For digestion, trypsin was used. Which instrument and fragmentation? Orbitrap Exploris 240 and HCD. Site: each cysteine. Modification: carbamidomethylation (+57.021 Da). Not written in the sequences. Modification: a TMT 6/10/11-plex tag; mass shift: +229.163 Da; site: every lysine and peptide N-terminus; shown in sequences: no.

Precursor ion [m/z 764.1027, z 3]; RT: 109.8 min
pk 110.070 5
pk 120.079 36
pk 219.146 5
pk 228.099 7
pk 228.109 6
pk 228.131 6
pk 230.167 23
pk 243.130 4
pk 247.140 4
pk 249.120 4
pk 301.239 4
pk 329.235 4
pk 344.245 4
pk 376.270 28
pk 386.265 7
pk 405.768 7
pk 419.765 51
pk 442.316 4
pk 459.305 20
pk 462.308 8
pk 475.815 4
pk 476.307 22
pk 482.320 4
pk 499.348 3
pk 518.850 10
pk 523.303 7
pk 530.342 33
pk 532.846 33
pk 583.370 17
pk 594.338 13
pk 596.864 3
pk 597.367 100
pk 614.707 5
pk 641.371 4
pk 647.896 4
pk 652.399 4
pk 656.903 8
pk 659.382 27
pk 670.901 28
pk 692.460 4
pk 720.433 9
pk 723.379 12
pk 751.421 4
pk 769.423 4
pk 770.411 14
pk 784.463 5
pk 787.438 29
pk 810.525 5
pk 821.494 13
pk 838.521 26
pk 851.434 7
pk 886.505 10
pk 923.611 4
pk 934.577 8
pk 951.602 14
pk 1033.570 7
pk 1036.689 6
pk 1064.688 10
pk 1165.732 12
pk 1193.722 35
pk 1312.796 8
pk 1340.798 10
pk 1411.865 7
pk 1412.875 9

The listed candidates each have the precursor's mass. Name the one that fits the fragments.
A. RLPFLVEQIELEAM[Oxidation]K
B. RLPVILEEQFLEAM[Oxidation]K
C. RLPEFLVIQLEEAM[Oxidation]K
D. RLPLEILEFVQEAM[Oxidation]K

Pick D, RLPLEILEFVQEAM[Oxidation]K.

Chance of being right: 0.99
What each peak is:
* 120.079 = immonium F
* 219.146 = int(FV-CO)
* 228.131 = int(VQ)
* 230.167 = tag ion
* 243.130 = int(LE)
* 247.140 = int(FV)
* 376.270 = y1
* 386.265 = b1
* 419.765 = b5²⁺
* 459.305 = y2-CH4SO
* 476.307 = b6²⁺
* 482.320 = b2-NH3
* 499.348 = b2
* 523.303 = y2
* 530.342 = y3-CH4SO
* 532.846 = b7²⁺
* 594.338 = y3
* 597.367 = b8²⁺
* 659.382 = y4-CH4SO
* 670.901 = b9²⁺
* 692.460 = b4-NH3
* 720.433 = b10²⁺
* 723.379 = y4
* 784.463 = b11²⁺
* 787.438 = y5-CH4SO
* 810.525 = a5
* 821.494 = b5-NH3
* 838.521 = b5
* 851.434 = y5
* 886.505 = y6-CH4SO
* 923.611 = a6
* 934.577 = b6-NH3
* 951.602 = b6
* 1033.570 = y7-CH4SO
* 1036.689 = a7
* 1064.688 = b7
* 1165.732 = a8
* 1193.722 = b8
* 1312.796 = a9
* 1340.798 = b9